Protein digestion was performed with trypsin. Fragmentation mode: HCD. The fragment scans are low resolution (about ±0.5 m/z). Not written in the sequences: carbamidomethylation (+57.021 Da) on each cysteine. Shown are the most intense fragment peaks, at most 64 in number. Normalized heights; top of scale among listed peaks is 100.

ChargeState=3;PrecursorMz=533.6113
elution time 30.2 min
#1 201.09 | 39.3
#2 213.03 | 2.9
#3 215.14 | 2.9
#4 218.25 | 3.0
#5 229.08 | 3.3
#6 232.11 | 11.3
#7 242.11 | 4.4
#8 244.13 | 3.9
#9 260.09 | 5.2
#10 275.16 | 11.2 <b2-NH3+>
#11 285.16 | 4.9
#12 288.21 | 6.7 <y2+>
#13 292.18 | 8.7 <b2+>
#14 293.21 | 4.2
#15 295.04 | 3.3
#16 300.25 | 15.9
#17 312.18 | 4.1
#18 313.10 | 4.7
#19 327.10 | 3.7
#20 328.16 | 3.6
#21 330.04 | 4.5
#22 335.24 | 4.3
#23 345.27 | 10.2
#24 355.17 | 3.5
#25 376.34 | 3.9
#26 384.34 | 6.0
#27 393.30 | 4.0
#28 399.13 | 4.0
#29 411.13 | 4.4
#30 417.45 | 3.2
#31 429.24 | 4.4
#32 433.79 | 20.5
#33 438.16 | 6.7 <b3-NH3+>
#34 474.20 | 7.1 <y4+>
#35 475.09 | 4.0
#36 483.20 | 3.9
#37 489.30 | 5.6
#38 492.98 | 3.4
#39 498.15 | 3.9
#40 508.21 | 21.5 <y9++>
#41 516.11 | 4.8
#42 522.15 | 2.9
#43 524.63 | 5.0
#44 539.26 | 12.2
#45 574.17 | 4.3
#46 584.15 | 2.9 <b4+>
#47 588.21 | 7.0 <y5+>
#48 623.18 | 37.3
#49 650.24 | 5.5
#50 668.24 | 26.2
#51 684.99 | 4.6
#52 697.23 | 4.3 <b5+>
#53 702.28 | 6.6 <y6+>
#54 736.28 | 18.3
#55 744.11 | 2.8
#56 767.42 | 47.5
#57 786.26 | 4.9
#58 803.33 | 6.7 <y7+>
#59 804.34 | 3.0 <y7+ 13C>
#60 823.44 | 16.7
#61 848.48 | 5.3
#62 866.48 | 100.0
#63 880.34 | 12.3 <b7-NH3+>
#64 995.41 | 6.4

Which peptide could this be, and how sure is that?
YKYEIVTNNGEIR [99%]